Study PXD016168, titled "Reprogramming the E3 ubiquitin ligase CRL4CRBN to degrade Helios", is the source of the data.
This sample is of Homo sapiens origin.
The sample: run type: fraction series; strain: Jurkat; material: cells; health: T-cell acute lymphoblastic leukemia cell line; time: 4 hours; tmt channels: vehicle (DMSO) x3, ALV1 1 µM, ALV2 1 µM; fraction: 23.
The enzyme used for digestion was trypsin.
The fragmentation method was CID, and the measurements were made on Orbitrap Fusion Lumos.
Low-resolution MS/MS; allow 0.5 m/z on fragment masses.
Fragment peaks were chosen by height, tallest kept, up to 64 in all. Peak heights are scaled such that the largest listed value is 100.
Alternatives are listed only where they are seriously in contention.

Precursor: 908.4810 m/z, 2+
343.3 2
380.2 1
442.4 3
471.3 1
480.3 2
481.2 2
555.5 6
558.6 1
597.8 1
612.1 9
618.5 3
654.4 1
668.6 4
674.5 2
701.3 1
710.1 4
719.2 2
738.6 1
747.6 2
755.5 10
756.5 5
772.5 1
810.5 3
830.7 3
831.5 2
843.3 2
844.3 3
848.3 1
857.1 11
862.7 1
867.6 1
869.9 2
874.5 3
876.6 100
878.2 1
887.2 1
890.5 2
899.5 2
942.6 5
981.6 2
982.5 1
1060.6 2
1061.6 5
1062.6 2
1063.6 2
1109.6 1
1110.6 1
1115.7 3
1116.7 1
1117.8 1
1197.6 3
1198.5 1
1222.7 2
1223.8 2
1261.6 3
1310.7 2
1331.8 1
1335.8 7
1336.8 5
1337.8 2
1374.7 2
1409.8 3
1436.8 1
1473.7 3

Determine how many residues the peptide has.
The peptide has 14 residues.

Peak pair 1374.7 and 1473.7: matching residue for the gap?
Gap: 99.0 | Match: valine (V) | Residue mass: 99.1

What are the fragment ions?
755.5  y6-NH3
555.5  b3
942.6  y8
756.5  y6-NH3 isotope
874.5  b6
1261.6  y11
1115.7  b9
442.4  b2
1473.7  y13
343.3  b1
1374.7  y12
1116.7  b9 isotope
1331.8  b11

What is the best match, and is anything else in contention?
(+229.16)-IVIGM(+15.99)DVAASEFYR (prob. 99%)

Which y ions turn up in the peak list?
y8, y11, y12 and y13.

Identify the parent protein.
Gamma-enolase (ENO2, P09104), residues 240 to 253.